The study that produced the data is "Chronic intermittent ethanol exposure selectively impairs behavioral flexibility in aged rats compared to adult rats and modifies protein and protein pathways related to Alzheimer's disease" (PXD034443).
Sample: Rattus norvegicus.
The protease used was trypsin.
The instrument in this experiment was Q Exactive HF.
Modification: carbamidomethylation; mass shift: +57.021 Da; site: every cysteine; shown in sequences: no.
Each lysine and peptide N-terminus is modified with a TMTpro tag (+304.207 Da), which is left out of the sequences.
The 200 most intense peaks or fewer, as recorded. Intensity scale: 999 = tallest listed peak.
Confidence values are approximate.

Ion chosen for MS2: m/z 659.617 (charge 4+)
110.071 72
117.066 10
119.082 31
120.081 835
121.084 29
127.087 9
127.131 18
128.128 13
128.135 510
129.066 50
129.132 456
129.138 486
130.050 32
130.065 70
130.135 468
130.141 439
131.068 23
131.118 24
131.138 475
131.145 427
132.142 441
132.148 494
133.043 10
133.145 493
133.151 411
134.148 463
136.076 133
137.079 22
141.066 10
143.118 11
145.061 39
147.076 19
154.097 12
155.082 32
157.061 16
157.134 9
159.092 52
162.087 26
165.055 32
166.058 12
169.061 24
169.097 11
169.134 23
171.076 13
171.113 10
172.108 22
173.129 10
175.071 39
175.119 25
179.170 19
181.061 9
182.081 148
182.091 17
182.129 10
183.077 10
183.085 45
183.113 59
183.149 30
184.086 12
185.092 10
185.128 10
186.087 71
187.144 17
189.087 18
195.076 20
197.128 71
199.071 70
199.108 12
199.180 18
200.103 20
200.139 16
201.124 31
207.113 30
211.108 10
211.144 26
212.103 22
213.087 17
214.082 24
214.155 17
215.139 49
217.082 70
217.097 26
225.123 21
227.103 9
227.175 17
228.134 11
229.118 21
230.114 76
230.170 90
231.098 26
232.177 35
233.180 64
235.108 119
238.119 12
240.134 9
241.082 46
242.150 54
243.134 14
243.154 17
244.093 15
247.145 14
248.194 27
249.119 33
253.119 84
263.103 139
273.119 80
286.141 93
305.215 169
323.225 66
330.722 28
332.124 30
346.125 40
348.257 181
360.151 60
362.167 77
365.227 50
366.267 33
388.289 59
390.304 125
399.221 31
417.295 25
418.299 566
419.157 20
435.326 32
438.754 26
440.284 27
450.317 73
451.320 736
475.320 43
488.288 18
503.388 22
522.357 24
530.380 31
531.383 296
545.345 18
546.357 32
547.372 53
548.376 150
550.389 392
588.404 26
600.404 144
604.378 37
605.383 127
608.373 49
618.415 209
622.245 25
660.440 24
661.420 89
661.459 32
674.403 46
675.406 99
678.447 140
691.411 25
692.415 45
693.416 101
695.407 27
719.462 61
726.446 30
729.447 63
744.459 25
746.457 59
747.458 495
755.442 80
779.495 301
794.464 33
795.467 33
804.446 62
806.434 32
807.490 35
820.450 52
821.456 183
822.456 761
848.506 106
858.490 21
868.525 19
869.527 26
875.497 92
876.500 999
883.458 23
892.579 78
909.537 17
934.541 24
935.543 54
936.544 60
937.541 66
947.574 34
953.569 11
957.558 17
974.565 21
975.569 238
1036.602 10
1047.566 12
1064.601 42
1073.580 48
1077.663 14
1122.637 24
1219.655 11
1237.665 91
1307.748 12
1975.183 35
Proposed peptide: LLSEEVFDFSSGQITQVK (prob. 0.99)
Formula: C107[13C]14H193N23[15N]4O37 | Theoretical neutral mass: 2634.4402 Da | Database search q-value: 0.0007 | Source protein: Exportin-1 (Xpo1, Q80U96) | Position in protein: 173-190 | Neutral mass: 2634.439 Da
Assigned peaks: 876.500 (b5) | 120.081 (immonium F) | 451.320 (y1) | 418.299 (b1) | 128.135 (tag reporter) | 747.458 (b4) | 132.148 (tag reporter) | 133.145 (tag reporter) | 129.138 (tag reporter) | 131.138 (tag reporter) | 130.135 (tag reporter) | 134.148 (tag reporter) | 129.132 (tag reporter) | 132.142 (tag reporter) | 130.141 (tag reporter) | 131.145 (tag reporter) | 133.151 (tag reporter) | 550.389 (y2) | 779.495 (y4) | 531.383 (b2) | 975.569 (b6) | 618.415 (b3) | 305.215 (tag ion) | 600.404 (b3-H2O) | 678.447 (y3) | 263.103 (int FD) | 390.304 (a1) | 235.108 (int FS) | 848.506 (a5) | 1237.665 (b8) | 661.420 (y3-NH3) | 273.119 (int SGQ) | 892.579 (y5) | 230.114 (int TQ) | 186.087 (int GQ) | 197.128 (int IT-H2O) | 217.082 (int SE) | 199.071 (int SE-H2O) | 729.447 (b4-H2O) | 719.462 (a4) | 360.151 (int SSGQ) | 183.113 (int LS-H2O) | 242.150 (int QI) | 215.139 (int IT) | 346.125 (int SEE) | 175.071 (int SS) | 145.061 (int SG) | 947.574 (a6) | 201.124 (int LS) | 207.113 (int FS-CO) | 121.084 (immonium F isotope) | 217.097 (int FS-H2O) | 660.440 (y3-H2O) | 1122.637 (b7) | 503.388 (a2) | 212.103 (int TQ-H2O) | 858.490 (b5-H2O) | 229.118 (int EV) | 147.076 (int SS-CO) | 127.131 (tag reporter) | 189.087 (int SE-CO) | 243.154 (int QI isotope) | 957.558 (b6-H2O) | 214.155 (int QI-CO) | 187.144 (int IT-CO) | 200.139 (int QV-CO) | 157.061 (int SS-H2O) | 247.145 (int VF) | 1077.663 (y7) | 128.128 (tag reporter) | 228.134 (int QV) | 1219.655 (b8-H2O) | 117.066 (int SG-CO) | 211.108 (int EV-H2O) | 173.129 (int LS-CO)
Looks chimeric with: FVGFIVVSCPLK (3+, m/z 658.73): 608.373 (b3) | 661.459 (y3) | 755.442 (b4) | 868.525 (b5)